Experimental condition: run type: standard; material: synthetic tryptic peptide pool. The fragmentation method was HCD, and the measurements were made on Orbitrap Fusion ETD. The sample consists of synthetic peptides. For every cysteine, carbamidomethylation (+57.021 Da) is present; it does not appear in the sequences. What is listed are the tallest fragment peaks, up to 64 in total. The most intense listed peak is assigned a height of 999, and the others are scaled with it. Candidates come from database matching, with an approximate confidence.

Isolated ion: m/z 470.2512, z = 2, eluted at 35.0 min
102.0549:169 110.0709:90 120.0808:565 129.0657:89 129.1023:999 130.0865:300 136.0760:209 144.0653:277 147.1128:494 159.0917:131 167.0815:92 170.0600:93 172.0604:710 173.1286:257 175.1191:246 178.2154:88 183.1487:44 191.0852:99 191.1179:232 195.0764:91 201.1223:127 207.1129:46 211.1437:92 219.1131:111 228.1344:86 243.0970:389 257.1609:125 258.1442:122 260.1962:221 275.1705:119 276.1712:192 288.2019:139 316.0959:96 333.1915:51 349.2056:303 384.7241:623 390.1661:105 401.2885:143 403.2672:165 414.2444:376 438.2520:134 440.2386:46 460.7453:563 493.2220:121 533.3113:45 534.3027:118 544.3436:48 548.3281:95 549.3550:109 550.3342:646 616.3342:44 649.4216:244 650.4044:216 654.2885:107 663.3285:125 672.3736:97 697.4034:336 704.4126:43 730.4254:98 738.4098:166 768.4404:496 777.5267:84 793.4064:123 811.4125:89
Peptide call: (ac)-EAFFKQK
Estimated confidence: probable
Mods: acetylation on the N-terminus; Elemental formula: C45H66N10O12; Calculated mass: 938.4862 Da; Backbone bonds with an ion: 6 of 6; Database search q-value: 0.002; Precursor neutral mass: 938.488 Da; Order not fixed by the main ion series: none
Matched peaks: 129.10 [y1-H2O+]; 172.06 [b1+]; 550.33 [y4+]; 384.72 [y6++]; 120.08 [imm F]; 768.44 [y6+]; 147.11 [y1+]; 243.10 [b2+]; 697.40 [y5+]; 349.21 [y5++]; 130.09 [y1-NH3+]; 144.07 [a1+]; 191.12 [AF-CO internal]; 276.17 [FK internal]; 102.05 [imm E]; 403.27 [y3+]; 257.16 [y2-H2O+]; 258.14 [y2-NH3+]; 275.17 [y2+]; 219.11 [AF internal]; 390.17 [b3+]; 533.31 [y4-NH3+]